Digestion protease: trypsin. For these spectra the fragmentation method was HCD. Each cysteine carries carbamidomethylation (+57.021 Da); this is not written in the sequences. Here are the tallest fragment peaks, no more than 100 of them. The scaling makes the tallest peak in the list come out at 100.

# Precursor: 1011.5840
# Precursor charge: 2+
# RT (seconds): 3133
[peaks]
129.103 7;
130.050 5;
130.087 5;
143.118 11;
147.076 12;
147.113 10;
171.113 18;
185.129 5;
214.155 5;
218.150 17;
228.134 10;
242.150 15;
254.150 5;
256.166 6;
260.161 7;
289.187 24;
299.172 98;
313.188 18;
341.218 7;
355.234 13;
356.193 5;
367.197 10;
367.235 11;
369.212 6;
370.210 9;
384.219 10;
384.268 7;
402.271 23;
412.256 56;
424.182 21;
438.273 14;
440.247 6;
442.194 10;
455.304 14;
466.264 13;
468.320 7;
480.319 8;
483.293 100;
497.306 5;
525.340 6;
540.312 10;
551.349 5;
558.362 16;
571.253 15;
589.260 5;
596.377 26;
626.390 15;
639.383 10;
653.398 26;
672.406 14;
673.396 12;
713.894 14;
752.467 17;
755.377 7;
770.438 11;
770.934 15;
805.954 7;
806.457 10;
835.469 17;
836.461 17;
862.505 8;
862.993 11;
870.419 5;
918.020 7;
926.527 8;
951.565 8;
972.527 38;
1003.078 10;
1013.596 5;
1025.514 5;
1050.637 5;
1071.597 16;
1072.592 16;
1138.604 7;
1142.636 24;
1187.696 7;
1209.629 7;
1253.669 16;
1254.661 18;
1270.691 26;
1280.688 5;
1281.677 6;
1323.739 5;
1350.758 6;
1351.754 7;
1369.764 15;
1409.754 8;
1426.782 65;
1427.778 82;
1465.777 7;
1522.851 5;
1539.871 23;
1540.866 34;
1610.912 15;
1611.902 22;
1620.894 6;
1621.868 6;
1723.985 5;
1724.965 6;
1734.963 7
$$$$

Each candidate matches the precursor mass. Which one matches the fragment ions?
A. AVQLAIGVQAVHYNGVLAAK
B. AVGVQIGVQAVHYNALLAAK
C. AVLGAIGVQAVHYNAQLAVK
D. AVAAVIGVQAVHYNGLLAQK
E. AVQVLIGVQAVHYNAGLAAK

AVQLAIGVQAVHYNGVLAAK, choice A.

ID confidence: high, 99%
Peak labels:
- y1-H2O, 129.10
- y1-NH3, 130.09
- a2, 143.12
- y1, 147.11
- b2, 171.11
- internal LA, 185.13
- internal QL-CO, 214.16
- y2, 218.15
- internal VQ, 228.13
- internal QL, 242.15
- internal LAA, 256.17
- y3, 289.19
- b3, 299.17
- internal QLA, 313.19
- internal VQL, 341.22
- internal LAIG, 355.23
- internal GVQA, 356.19
- y4, 402.27
- b4, 412.26
- b5-NH3, 466.26
- b5, 483.29
- y6, 558.36
- b6, 596.38
- b7, 653.40
- y7, 672.41
- y14 2+, 713.89
- b8, 752.47
- y15 2+, 770.44
- y15 2+ 13C, 770.93
- y16 2+, 805.95
- y16 2+ 13C, 806.46
- y8, 835.47
- y17 2+, 862.51
- y18-NH3 2+, 918.02
- y18 2+, 926.53
- b10, 951.57
- y9, 972.53
- b11, 1050.64
- y10, 1071.60
- y10 13C, 1072.59
- y11, 1142.64
- b12, 1187.70
- y12-NH3, 1253.67
- y12, 1270.69
- b13, 1350.76
- b13 13C, 1351.75
- y13, 1369.76
- y14-NH3, 1409.75
- y14, 1426.78
- y14 13C, 1427.78
- y15-NH3, 1522.85
- y15, 1539.87
- y15 13C, 1540.87
- y16, 1610.91
- y16 13C, 1611.90
- b16, 1620.89
- y17, 1723.99